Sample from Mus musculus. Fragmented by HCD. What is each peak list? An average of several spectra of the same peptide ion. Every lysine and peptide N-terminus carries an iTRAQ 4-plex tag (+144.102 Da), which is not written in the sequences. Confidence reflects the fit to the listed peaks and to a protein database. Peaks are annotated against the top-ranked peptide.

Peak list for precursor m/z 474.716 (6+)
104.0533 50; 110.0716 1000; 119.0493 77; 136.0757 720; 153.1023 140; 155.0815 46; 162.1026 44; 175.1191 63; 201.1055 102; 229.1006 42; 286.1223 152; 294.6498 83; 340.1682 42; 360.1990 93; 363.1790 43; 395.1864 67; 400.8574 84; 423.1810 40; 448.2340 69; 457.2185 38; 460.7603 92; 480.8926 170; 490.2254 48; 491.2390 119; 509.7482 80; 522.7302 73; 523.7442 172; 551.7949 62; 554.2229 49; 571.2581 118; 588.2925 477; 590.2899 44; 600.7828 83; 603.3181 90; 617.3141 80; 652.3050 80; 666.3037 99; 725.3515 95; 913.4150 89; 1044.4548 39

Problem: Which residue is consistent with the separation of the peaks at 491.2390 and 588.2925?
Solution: Taking the difference yields 97.0535, in agreement with proline (P), residue mass 97.0528.

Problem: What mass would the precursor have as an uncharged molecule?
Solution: First m/z − 1.00728, then × 6: 2842.252 Da.

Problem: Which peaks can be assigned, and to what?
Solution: 175.12 (y1), 360.20 (y3), 491.24 (y4), 588.29 (y5), 294.65 (y5^2), 725.35 (y6), 363.18 (y6^2), 913.42 (y8), 1044.45 (y9), 522.73 (y9^2), 571.26 (y10^2), 523.74 (b7^2), 600.78 (b9^2), 400.86 (b9^3), 666.30 (b10^2), 490.23 (b11^3), 551.79 (b9-H3PO4^2), 617.31 (b10-H3PO4^2), 155.08 (PG internal), 201.11 (PM-CO internal), 229.10 (PM internal), 286.12 (PGM internal), 423.18 (MGHP internal), 554.22 (PMGMH internal), 104.05 (Imm-M), 110.07 (Imm-H), 136.08 (Imm-Y)

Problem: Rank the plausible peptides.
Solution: RRPS[Phospho]MGHPGMHYAPMGMHPMGQR
Chance of being right: 0.99
Other contenders: none

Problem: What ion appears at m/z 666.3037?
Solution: m/z 666.3037 is b10^2: the first 10 residues (RRPSMGHPGM), charge 2+.

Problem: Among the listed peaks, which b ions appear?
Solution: b7, b9, b10 and b11.